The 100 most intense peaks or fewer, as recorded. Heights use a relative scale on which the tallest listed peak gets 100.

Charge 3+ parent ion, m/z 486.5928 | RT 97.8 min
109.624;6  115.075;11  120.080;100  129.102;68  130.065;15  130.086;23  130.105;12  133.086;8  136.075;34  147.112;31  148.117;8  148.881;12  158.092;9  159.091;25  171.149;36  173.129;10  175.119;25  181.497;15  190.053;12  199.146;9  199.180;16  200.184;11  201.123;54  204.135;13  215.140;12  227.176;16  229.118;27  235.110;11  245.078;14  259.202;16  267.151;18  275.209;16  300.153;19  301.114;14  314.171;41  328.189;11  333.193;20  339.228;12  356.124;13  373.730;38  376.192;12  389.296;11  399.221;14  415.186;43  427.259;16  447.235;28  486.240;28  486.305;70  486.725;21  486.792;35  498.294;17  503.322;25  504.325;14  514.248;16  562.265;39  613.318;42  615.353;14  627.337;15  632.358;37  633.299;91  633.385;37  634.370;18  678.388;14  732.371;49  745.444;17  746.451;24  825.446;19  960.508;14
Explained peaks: 633.299: y5, 129.102: y1-18, 732.371: y6, 415.186: internal DLAD, 613.318: b6, 314.171: b3, 562.265: y4, 171.149: a2, 147.112: y1, 447.235: y3, 159.091: immonium W, 130.086: y1-17, 333.193: y2, 498.294: b5, 427.259: b4, 301.114: internal AN(deam)N, 130.105: y1-18 M+1, 328.189: internal VDL, 199.146: b2, 148.117: y1 M+1
Top hit: VVDLADIVAN(deam)NWK
Confidence: probable
Other possibilities: VVDLADIVANN(deam)WK, outside chance
The doubt is over which residue is modified.
Mass error: +0.3 ppm; Explained intensity: 38%; Cleavages seen: 11 of 12; Precursor neutral mass: 1456.757 Da; Residues whose order the peaks leave open: none

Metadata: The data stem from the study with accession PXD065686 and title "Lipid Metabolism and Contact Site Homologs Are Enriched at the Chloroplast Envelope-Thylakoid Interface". The biological material was derived from Lathyrus oleraceus. Recorded for this sample: material: chloroplast membrane fraction; extract: sucrose gradient membrane fraction, in-gel tryptic digest. The enzyme used for digestion was trypsin. Instrument of acquisition: Orbitrap Eclipse.